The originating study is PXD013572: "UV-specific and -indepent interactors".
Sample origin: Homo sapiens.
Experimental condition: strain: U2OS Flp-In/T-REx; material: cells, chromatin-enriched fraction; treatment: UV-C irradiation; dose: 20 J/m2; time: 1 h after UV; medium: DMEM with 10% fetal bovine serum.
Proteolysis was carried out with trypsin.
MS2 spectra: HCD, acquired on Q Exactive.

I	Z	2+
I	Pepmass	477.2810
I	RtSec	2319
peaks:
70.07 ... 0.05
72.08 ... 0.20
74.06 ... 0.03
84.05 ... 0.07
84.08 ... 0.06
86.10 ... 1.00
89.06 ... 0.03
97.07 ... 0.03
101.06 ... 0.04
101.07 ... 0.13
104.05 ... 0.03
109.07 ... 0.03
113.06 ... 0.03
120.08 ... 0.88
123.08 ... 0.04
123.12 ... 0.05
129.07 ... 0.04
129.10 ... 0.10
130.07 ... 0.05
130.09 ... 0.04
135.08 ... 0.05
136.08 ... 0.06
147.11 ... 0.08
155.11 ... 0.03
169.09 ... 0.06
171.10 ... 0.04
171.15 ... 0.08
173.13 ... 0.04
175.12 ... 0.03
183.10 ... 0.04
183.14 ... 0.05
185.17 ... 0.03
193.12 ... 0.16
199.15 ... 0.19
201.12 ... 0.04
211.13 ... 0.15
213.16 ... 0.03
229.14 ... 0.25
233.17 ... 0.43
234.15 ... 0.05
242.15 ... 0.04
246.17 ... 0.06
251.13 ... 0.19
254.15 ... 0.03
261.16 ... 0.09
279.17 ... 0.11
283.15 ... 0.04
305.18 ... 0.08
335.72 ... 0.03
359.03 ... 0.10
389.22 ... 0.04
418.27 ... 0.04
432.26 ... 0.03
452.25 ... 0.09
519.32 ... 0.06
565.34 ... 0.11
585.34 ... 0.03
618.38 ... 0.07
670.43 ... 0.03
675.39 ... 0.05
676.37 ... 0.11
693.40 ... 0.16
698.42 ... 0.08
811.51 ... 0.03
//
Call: FLQLFGTK
Confidence: 0.99
Mods: none
Molecular formula: C47H72N10O11
Theoretical neutral mass: 952.5382 Da
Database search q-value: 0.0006
Protein's organism: Homo sapiens
Observed mass: 952.547 Da
Order not shown by the fragments: F1-L2, G6-T7
Labelled peaks: {"y1+ +K": 147.11, "y3+ +GT": 305.18, "y4+ +F": 452.25, "y5+ +L": 565.34, "y6+ +Q": 693.40, "b2+ +FL": 261.16, "b3+ +Q": 389.22, "y1-H2O+": 129.10, "y1-NH3+": 130.09, "y6-H2O+": 675.39, "y6-NH3+": 676.37, "a2+": 233.17, "int. LQ": 242.15, "T immonium": 74.06, "Q-NH3 immonium": 84.05, "K-NH3 immonium": 84.08, "L/I immonium": 86.10, "Q immonium": 101.07, "F immonium": 120.08}